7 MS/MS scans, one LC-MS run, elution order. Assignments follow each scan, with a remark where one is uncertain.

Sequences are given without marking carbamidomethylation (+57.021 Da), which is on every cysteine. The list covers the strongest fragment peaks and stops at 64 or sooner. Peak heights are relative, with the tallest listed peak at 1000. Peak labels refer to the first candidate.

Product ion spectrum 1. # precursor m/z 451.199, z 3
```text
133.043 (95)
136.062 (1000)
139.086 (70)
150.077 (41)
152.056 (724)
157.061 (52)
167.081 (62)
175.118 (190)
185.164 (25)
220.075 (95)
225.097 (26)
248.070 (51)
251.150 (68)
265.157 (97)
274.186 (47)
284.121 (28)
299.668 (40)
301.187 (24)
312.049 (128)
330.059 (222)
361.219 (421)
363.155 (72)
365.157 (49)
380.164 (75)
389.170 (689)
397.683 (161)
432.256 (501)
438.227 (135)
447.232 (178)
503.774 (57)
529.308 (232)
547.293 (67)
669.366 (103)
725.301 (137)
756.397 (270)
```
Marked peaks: 432.26 -> y4, 361.22 -> y3, 756.40 -> y8-98, 529.31 -> y5, 175.12 -> y1, 447.23 -> y9-98^2+, 725.30 -> b7-98, 669.37 -> y7-98, 265.16 -> y5^2+, 220.08 -> a2, 133.04 -> a1, 363.16 -> b7-98^2+, 251.15 -> internal LH, 547.29 -> y11-98^2+, 503.77 -> y10-98^2+, 248.07 -> b2, 274.19 -> y2, 299.67 -> y6-98^2+, 284.12 -> b5-18^2+, 225.10 -> internal HS
Leading candidate: CSLHSAS[Phospho]PASVR
Certainty: 80%
Not ruled out: CSLHS[Phospho]ASPASVR (confidence 20%)
These differ only in where the modification sits.
Measured neutral mass: 1350.575 Da

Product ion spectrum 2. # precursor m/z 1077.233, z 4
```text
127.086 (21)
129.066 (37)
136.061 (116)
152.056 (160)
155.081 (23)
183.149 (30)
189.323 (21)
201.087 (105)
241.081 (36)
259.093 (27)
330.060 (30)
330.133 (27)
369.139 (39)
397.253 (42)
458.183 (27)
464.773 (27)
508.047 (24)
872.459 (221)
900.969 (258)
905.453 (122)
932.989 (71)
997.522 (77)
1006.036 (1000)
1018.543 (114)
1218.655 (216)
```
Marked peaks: 1006.04 -> y18^2+, 900.97 -> y16^2+, 872.46 -> y15^2+, 1218.66 -> y10, 905.45 -> y7, 1018.54 -> y8, 201.09 -> internal AE, 997.52 -> y18-17^2+, 397.25 -> y3, 129.07 -> b2, 241.08 -> internal EE-18, 259.09 -> internal EE, 458.18 -> b5, 155.08 -> internal GP, 127.09 -> internal GP-28
Leading candidate: GAAEEEQQDSGS[Phospho]EPRGDEDDIPLGPQSNVSLLDQHQHLK
Certainty: 30%
Not ruled out: GAAEEEQQDS[Phospho]GSEPRGDEDDIPLGPQSNVSLLDQHQHLK (confidence 30%)
These differ only in where the modification sits.
Measured neutral mass: 4304.903 Da

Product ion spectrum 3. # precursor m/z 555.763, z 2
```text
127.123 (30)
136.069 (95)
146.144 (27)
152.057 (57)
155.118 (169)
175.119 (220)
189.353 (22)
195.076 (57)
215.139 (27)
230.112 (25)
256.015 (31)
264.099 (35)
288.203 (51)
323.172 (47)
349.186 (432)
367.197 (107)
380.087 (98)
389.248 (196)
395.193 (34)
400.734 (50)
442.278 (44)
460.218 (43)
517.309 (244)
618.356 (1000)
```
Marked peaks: 618.36 -> y5, 517.31 -> y4, 175.12 -> y1, 389.25 -> y3, 380.09 -> b3, 195.08 -> b2-18, 288.20 -> y2, 400.73 -> y7-98^2+, 395.19 -> b4-98, 215.14 -> internal IT, 230.11 -> internal TQ
Leading candidate: [Gln->pyro-Glu]-QTS[Phospho]ITQTIR
Certainty: 50%
Not ruled out: [Gln->pyro-Glu]-QT[Phospho]SITQTIR (confidence 50%)
These differ only in where the modification sits.
Measured neutral mass: 1109.511 Da

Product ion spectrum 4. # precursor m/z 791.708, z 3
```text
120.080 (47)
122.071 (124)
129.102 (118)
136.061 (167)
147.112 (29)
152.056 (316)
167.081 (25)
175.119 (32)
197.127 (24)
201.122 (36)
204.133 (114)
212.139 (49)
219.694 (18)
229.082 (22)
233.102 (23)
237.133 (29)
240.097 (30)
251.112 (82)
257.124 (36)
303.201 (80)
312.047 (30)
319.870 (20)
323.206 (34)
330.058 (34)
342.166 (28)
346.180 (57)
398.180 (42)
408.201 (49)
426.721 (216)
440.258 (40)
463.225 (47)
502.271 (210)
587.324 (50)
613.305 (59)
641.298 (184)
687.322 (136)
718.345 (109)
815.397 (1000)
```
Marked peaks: 815.40 -> y9, 502.27 -> y6, 718.35 -> y8, 613.31 -> y7-18, 346.18 -> y4, 408.20 -> y9^2+, 463.23 -> y10-18^2+, 201.12 -> internal LS, 257.12 -> internal QQ, 323.21 -> internal PPK, 175.12 -> y1, 342.17 -> b3, 229.08 -> b2
Leading candidate: [Acetyl]-ADLDS[Phospho]PPKLSGVQQPSEGVGGGR
Certainty: 50%
Not ruled out: [Acetyl]-ADLDSPPKLS[Phospho]GVQQPSEGVGGGR (confidence 40%)
These differ only in where the modification sits.
Measured neutral mass: 2372.102 Da

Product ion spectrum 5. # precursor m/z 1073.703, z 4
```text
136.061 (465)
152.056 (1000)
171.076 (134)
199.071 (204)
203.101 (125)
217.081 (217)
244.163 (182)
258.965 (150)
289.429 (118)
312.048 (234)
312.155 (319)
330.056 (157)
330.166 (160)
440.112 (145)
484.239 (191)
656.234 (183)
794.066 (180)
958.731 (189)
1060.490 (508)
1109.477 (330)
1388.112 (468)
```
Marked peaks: 1060.49 -> y19-98^2+, 1388.11 -> y25-98^2+, 1109.48 -> y19^2+, 312.16 -> b3-18, 217.08 -> b2, 199.07 -> b2-18, 484.24 -> b5-18, 656.23 -> internal PGPCED, 244.16 -> y2, 330.17 -> b3
Leading candidate: ESLATSEMSAFHQPGPCEDPSCLTHGDYYDNLSLAS[Phospho]PK
Certainty: 45%
Not ruled out: ESLATSEMSAFHQPGPCEDPSCLTHGDYYDNLS[Phospho]LASPK (confidence 10%)
These differ only in where the modification sits.
Measured neutral mass: 4290.783 Da

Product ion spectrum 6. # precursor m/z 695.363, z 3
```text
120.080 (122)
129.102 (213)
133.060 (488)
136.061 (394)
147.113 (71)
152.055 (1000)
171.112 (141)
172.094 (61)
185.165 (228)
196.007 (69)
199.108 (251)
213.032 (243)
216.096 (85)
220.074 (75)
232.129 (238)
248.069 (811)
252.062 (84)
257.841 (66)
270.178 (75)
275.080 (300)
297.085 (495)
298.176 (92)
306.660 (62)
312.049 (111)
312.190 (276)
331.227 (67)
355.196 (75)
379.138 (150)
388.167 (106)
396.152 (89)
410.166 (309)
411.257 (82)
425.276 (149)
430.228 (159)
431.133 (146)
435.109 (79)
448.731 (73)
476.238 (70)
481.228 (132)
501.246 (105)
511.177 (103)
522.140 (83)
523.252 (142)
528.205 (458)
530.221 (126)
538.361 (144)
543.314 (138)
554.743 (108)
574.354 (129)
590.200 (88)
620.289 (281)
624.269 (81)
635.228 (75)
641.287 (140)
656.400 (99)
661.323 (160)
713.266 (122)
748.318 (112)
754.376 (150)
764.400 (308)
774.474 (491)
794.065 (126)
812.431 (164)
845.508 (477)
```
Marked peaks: 774.47 -> y8, 845.51 -> y9, 620.29 -> b12^2+, 129.10 -> y1-18, 574.35 -> y6, 554.74 -> b11-18^2+, 147.11 -> y1
Leading candidate: RSATLSGS[Phospho]ATNLASLTAALAK
Certainty: 20%
Not ruled out: RSATLS[Phospho]GSATNLASLTAALAK (confidence 15%); RSATLSGSAT[Phospho]NLASLTAALAK (confidence 15%); RSAT[Phospho]LSGSATNLASLTAALAK (confidence 10%)
These differ only in where the modification sits.
Measured neutral mass: 2083.067 Da

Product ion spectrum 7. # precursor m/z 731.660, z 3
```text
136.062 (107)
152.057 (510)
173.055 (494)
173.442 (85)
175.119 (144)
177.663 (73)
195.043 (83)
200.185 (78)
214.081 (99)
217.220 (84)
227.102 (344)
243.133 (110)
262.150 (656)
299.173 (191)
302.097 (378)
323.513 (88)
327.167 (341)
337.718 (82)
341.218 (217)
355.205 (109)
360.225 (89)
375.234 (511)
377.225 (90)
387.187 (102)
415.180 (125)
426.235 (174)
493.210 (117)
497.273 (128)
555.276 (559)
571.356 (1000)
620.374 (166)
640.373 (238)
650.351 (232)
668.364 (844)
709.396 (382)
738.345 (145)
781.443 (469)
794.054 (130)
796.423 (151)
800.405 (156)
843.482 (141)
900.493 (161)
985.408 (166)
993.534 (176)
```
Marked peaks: 571.36 -> y5, 668.36 -> b7-98, 262.15 -> y2, 555.28 -> b6-98, 375.23 -> y3, 781.44 -> b8-98, 327.17 -> b4-98, 640.37 -> y6-98, 299.17 -> internal IAGG, 426.24 -> b5-98, 985.41 -> y8, 800.41 -> y7-98, 738.35 -> y6, 175.12 -> y1, 493.21 -> y8^2+, 243.13 -> internal EL, 214.08 -> b3-98
Leading candidate: S[Phospho]GSIVELIAGGGSSCS[Phospho]PVLSR
Certainty: 65%
Not ruled out: SGS[Phospho]IVELIAGGGSSCS[Phospho]PVLSR (confidence 35%)
These differ only in where the modification sits.
Measured neutral mass: 2191.958 Da

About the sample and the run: Sample origin: Homo sapiens. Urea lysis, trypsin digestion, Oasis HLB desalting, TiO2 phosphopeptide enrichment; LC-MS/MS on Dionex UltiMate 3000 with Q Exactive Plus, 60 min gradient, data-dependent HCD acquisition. Sample details: material: cancer cell line. Enzymatic digestion was performed using trypsin. Recorded on Q Exactive Plus.